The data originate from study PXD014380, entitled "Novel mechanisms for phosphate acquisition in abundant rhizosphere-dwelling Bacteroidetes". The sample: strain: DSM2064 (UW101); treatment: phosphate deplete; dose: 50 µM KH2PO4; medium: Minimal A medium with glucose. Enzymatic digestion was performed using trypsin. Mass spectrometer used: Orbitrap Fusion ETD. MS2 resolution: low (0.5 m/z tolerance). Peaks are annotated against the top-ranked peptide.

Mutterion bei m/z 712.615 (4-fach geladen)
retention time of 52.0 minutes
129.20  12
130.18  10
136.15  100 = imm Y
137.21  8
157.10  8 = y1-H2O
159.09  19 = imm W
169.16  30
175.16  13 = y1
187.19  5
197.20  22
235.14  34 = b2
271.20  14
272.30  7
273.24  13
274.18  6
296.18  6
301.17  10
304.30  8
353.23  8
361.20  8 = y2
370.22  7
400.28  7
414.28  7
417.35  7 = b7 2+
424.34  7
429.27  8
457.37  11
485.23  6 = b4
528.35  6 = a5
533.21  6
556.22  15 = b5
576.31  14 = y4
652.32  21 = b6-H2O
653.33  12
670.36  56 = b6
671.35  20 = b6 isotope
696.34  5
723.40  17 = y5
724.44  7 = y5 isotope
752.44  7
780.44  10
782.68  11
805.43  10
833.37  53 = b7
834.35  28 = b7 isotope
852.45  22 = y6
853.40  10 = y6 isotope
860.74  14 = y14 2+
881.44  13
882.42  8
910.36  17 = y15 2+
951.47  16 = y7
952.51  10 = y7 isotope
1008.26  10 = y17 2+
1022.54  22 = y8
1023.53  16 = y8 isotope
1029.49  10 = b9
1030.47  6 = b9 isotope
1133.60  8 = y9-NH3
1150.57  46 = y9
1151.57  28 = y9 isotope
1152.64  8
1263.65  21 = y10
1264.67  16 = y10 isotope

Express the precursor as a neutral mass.
2846.431 Da, found by subtracting 1.00728 from the m/z and multiplying the difference by 4.

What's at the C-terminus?
R, that is, arginine.

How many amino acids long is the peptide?
The peptide is 24 residues long.

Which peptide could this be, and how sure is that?
HPSYANYPVVGVNWIQAVEFSKWR
How sure: 0.99
Next best: n/a

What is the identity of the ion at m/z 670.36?
The identity of the m/z 670.36 peak is b6: the first 6 residues (HPSYAN), charge 1+.

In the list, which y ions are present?
y1, y2, y4, y5, y6, y7, y8, y9, y10, y14, y15 and y17.

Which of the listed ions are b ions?
b2, b4, b5, b6, b7 and b9.

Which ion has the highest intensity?
The m/z 136.15 peak is imm Y, meaning the immonium ion of tyrosine.